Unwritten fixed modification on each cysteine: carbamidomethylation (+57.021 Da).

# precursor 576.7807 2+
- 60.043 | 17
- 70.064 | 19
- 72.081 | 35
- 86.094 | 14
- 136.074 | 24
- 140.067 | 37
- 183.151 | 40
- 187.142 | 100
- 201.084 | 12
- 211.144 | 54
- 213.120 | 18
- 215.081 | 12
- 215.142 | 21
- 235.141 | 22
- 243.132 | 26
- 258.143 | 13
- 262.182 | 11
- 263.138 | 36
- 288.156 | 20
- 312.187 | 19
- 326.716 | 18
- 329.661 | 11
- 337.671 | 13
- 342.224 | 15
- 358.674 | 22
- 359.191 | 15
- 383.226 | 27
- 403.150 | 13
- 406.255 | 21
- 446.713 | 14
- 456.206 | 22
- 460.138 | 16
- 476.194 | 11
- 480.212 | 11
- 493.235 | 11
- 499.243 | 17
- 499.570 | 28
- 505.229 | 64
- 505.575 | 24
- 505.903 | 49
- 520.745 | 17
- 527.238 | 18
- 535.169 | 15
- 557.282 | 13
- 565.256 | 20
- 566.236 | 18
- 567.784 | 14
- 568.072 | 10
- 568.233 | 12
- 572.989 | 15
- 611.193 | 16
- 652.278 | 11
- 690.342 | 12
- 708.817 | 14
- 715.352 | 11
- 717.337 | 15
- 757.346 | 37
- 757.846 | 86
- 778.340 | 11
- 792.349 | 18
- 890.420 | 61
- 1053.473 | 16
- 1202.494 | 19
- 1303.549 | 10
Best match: VYAEDTDALR
Confidence in the match: very likely, 90%
Modifications: none
Theoretical neutral mass: 1151.5459 Da
Precursor mass error: +0.8 ppm
Stretches of unproven order: A3-E4, T6-R10
What each peak is: 288.156 (y5++), 690.342 (y6), 890.420 (y8), 1053.473 (y9), 527.238 (y9++), 263.138 (b2), 235.141 (a2), 567.784 (parent-H2O++), 72.081 (Imm-V), 86.094 (Imm-L/I), 136.074 (Imm-Y)

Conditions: The sample was prepared from Haloferax mediterranei ATCC 33500. Conditions of this sample: strain: R-4 (ATCC 33500); material: membrane fraction (detergent micelles); genotype: wild type; treatment: anaerobic with 50 mM nitrate (denitrifying); time: 6 days anaerobic incubation; medium: 20% salt water with 0.5% yeast extract; extract: Triton X-100 solubilised membrane proteins; method: reversed-phase peptide LC, positive ESI QTOF, Auto MS/MS. The peptides come from proteins digested with trypsin. Precursor fragmentation: CID.